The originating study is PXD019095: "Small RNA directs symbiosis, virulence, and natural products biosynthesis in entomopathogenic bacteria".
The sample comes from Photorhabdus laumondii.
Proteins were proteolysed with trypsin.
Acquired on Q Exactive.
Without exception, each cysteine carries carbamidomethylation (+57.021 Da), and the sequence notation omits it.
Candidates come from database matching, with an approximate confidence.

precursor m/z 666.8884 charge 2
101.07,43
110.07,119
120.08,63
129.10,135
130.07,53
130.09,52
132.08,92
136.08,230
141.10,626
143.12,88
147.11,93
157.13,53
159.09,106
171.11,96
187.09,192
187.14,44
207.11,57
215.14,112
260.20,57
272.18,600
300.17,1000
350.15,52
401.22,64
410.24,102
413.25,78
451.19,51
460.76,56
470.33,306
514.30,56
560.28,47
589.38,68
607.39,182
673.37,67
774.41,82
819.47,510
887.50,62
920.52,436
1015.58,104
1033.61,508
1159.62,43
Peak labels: 300.17 -> b2+, 272.18 -> a2+, 819.47 -> y7+, 1033.61 -> y9+, 920.52 -> y8+, 470.33 -> y4+, 607.39 -> y5+, 129.10 -> y1-H2O+, 110.07 -> immonium H, 215.14 -> int(IT), 159.09 -> immonium W, 410.24 -> y7++, 147.11 -> y1+, 413.25 -> b3+, 673.37 -> int(PDHPLL), 401.22 -> int(WIT), 260.20 -> y2+, 460.76 -> y8++, 514.30 -> b4+, 130.09 -> y1-NH3+, 350.15 -> int(PDH), 451.19 -> int(TPDH), 560.28 -> int(PDHPL), 187.14 -> int(IT-CO)
Possible sequences:
  LWITPDHPLLK (confidence 0.99)
Chemical formula: C65H101N15O15 | Theoretical neutral mass: 1331.7602 Da | Intensity explained: 71% | Cleavages seen: 7 of 10 | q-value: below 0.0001 | Source protein: Exoribonuclease 2 (rnb, Q7N4F5) | Location: 99-109 | Taxon: Photorhabdus laumondii